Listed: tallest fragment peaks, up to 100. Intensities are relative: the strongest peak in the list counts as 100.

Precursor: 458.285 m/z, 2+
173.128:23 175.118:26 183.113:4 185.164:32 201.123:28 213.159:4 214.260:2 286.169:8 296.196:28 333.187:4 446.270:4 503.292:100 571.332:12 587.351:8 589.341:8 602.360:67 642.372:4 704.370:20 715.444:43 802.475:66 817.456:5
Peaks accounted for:
175.118: y1
333.187: y3
446.270: y4
503.292: y5
602.360: y6
715.444: y7
802.475: y8
201.123: b2
183.113: b2-H2O
296.196: b3-H2O
173.128: a2
185.164: int. LV-CO
213.159: int. LV
Top hit: ISLVGLSAR [secure]
Formula: C40H74N12O12
Theoretical neutral mass: 914.5549 Da
Explained intensity: 87%
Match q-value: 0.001
Precursor neutral mass: 914.555 Da
Order taken from the database: S7-A8

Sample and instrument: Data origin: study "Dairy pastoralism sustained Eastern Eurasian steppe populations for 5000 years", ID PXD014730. Sample conditions: organism: Homo sapiens (ancient); material: dental calculus; extract: demineralized, SP3 protein extraction. Proteins were digested with trypsin. Spectrometer: Q Exactive.